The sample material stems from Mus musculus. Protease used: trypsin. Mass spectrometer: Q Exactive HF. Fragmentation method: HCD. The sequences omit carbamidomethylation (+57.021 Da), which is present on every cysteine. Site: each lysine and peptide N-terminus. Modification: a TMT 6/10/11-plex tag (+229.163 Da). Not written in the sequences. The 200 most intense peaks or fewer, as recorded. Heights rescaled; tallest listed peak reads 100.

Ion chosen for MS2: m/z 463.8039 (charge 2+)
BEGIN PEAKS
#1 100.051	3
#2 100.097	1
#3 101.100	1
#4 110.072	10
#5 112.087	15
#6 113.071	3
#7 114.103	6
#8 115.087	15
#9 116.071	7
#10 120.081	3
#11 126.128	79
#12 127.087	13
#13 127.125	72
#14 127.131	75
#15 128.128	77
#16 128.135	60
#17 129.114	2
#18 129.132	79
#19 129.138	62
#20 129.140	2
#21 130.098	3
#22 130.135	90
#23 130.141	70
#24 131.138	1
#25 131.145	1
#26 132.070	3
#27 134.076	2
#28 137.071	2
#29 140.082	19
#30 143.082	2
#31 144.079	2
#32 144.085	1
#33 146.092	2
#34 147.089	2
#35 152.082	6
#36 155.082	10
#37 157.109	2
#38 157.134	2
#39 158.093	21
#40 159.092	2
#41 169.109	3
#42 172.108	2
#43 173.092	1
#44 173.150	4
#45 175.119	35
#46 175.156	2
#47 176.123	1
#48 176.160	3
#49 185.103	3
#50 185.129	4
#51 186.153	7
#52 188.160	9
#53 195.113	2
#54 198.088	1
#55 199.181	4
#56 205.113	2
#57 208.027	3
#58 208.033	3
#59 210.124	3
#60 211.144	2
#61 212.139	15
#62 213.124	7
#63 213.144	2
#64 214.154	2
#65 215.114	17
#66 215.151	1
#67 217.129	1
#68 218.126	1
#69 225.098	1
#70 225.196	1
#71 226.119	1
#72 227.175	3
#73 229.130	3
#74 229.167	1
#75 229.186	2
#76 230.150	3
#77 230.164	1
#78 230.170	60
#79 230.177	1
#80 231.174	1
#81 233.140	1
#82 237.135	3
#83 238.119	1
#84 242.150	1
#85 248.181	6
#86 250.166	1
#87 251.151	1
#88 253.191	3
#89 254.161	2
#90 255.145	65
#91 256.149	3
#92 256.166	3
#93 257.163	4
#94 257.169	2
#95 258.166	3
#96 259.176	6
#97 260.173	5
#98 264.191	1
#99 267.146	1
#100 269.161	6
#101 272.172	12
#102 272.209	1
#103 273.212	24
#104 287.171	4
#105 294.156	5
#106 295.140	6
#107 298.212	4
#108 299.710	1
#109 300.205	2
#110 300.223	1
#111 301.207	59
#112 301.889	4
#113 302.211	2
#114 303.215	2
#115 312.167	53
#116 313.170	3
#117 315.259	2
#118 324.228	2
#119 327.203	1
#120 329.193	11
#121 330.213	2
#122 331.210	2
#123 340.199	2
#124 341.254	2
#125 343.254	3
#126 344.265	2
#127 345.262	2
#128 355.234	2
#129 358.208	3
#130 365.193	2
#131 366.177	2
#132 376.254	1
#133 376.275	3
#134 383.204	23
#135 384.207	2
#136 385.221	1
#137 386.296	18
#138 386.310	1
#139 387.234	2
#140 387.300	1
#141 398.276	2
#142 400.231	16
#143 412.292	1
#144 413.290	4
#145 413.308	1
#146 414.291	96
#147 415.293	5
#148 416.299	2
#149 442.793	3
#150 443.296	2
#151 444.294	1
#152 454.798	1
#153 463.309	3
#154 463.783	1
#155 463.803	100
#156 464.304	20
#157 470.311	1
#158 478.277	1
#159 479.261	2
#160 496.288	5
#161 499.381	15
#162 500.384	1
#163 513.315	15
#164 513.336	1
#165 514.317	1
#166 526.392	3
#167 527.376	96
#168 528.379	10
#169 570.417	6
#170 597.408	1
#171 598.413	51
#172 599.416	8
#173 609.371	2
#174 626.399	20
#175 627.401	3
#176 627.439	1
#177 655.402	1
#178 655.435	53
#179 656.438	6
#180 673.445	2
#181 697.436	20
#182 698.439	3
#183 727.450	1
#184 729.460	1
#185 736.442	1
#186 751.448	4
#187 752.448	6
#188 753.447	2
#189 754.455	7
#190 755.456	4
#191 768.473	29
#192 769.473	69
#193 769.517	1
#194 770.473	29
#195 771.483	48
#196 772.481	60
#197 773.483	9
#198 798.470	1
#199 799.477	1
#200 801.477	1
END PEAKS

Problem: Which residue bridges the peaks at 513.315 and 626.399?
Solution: The gap is 113.084, which matches leucine or isoleucine (L/I), residue mass 113.084.

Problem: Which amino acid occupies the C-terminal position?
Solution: Arginine, symbol R.

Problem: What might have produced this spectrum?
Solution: ALLAGPR [0.99]

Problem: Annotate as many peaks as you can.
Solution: 112.087 [Imm-R-17], 126.128 [reporter ion], 127.087 [int GP-28], 127.125 [reporter ion], 127.131 [reporter ion], 128.128 [reporter ion], 128.135 [reporter ion], 129.114 [Imm-R], 129.132 [reporter ion], 129.138 [reporter ion], 129.140 [reporter ion], 130.135 [reporter ion], 130.141 [reporter ion], 131.138 [reporter ion], 131.145 [reporter ion], 155.082 [int GP], 157.109 [y(1)-18], 157.134 [int LA-28], 158.093 [y(1)-17], 175.119 [y(1)], 176.123 [y(1) iso1], 185.129 [int LA], 199.181 [int LL-28], 226.119 [int AGP], 227.175 [int LL], 230.170 [whole tag], 231.174 [whole tag iso1], 242.150 [int LAG], 254.161 [y(2)-18], 255.145 [y(2)-17], 256.149 [y(2)-17 iso1], 257.163 [y(5)^2], 272.172 [y(2)], 273.212 [a(1)], 298.212 [int LLA], 301.207 [b(1)], 302.211 [b(1) iso1], 312.167 [y(3)-17], 313.170 [y(3)-17 iso1], 329.193 [y(3)], 355.234 [int LLAG], 383.204 [y(4)-17], 384.207 [y(4)-17 iso1], 386.296 [a(2)], 387.300 [a(2) iso1], 400.231 [y(4)], 414.291 [b(2)], 415.293 [b(2) iso1], 416.299 [b(2) iso2], 454.798 [p-18^2], 463.803 [p^2], 464.304 [p^2 iso1], 496.288 [y(5)-17], 499.381 [a(3)], 500.384 [a(3) iso1], 513.315 [y(5)], 514.317 [y(5) iso1], 527.376 [b(3)], 528.379 [b(3) iso1], 570.417 [a(4)], 598.413 [b(4)], 599.416 [b(4) iso1], 609.371 [y(6)-17], 626.399 [y(6)], 627.401 [y(6) iso1], 627.439 [a(5)], 655.435 [b(5)], 656.438 [b(5) iso1]